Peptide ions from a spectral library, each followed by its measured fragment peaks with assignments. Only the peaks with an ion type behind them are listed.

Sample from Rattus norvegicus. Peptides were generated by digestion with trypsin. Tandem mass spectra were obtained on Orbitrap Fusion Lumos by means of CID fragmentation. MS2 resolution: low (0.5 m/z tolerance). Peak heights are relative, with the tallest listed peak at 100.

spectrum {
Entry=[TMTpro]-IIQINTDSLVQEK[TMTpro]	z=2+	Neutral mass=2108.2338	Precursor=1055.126
m/z	INTENSITY	label
418.35	51.81	b1
451.33	61.19	y1
531.36	50.24	b2
580.36	22.37	y2
659.56	88.06	b3
660.47	27.30	b3 iso1
691.37	24.06	y3-NH3
708.45	71.92	y3
709.42	24.02	y3 iso1
772.52	90.81	b4
773.51	44.82	b4 iso1
807.48	41.87	y4
886.59	22.45	b5
987.58	28.16	b6
1007.63	100.00	y6
1008.62	71.88	y6 iso1
1102.67	57.19	b7
1337.68	48.27	y9
}
Chance of being right: 0.99

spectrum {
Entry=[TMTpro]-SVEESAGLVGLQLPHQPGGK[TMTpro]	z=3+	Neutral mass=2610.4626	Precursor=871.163
m/z	INTENSITY	label
451.35	4.35	y1
482.77	8.09	b7++
512.77	12.77	y7++
565.40	4.67	y3
617.63	12.56	b10++
620.40	5.24	b3
662.46	100.00	y4
663.45	32.57	y4 iso1
718.67	9.30	y11++
749.45	7.68	b4
772.55	5.29	y5-H2O
773.53	15.28	y5-NH3
774.47	8.08	y5-NH3 iso1
790.50	8.37	y5
791.50	4.55	y5 iso1
794.72	16.02	b13++
836.46	5.33	b5
853.46	21.23	y14++
907.48	5.66	b6
911.43	7.77	b15++
927.57	6.30	y6
964.48	13.70	b7
965.53	7.17	b7 iso1
975.89	70.56	b16++
1024.58	44.68	y7
1025.61	28.86	y7 iso1
1077.59	11.22	b8
1078.57	7.41	b8 iso1
1137.67	4.91	y8
1176.64	13.54	b9
1177.66	10.47	b9 iso1
1233.67	4.41	b10
1346.74	4.96	b11
1474.83	5.97	b12
1475.82	6.05	b12 iso1
1587.90	11.97	b13
1588.91	13.17	b13 iso1
}
Chance of being right: 0.99